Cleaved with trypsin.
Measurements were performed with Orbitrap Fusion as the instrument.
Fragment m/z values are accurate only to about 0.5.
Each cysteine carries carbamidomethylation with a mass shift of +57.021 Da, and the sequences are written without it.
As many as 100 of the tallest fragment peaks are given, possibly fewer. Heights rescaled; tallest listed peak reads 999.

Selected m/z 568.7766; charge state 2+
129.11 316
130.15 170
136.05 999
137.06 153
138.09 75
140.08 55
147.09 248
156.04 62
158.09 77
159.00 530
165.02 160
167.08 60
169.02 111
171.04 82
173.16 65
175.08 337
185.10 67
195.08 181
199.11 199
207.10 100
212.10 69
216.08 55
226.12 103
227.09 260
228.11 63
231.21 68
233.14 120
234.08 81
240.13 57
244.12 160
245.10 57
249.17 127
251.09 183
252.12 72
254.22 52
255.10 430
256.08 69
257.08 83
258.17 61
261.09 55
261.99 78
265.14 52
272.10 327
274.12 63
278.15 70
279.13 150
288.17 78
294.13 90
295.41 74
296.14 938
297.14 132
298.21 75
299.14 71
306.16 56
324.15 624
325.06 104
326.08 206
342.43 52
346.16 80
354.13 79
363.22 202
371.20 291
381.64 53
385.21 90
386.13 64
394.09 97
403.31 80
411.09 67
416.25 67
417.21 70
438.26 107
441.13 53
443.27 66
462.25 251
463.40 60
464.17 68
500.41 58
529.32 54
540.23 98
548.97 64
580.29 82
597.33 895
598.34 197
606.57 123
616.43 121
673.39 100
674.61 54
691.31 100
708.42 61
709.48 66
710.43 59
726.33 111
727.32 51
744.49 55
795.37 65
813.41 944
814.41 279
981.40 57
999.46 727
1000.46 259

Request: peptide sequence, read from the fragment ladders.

Since the precursor at m/z 568.7766 has charge 2+, its neutral mass is 1135.539 Da.

y series, C-terminal residue first, counted from water plus a proton (19.018):
y1 175.08: +156.06 = R
y2 272.10: +97.02 = P
y3 371.20: +99.10 = V
y5 597.33: +226.13 = perhaps E + P, or L/I + L/I (order unknown)
y6 726.33: +129.00 = E
y7 813.41: +87.08 = S
y8 999.46: +186.05 = W
The last y ion falls 137.09 short of MH+, which corresponds to H

The b ladder begins at 1.007 (a proton) and is read from the N-terminus:
b2 324.15: +323.14 = perhaps C(+57.02) + Y, or H + W (order unknown)
b3 411.09: +86.94 = S
b4 540.23: +129.14 = E

Putting the steps together: HWSE(226.13 Da)VPR. This is not a full sequence.

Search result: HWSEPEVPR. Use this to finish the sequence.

PE accounts for the 226.13 gap (calc. 226.095).
The peptide's calculated mass is 1135.541 Da.

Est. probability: 0.99
Fragment assignments:
175.08 → y1
272.10 → y2
371.20 → y3
597.33 → y5
726.33 → y6
813.41 → y7
999.46 → y8
324.15 → b2
411.09 → b3
540.23 → b4
158.09 → y1-17
254.22 → y2-18
255.10 → y2-17
580.29 → y5-17
708.42 → y6-18
795.37 → y7-18
981.40 → y8-18
306.16 → b2-18
296.14 → a2
159.00 → Imm-W
598.34 → y5 13C
727.32 → y6 13C
814.41 → y7 13C
1000.46 → y8 13C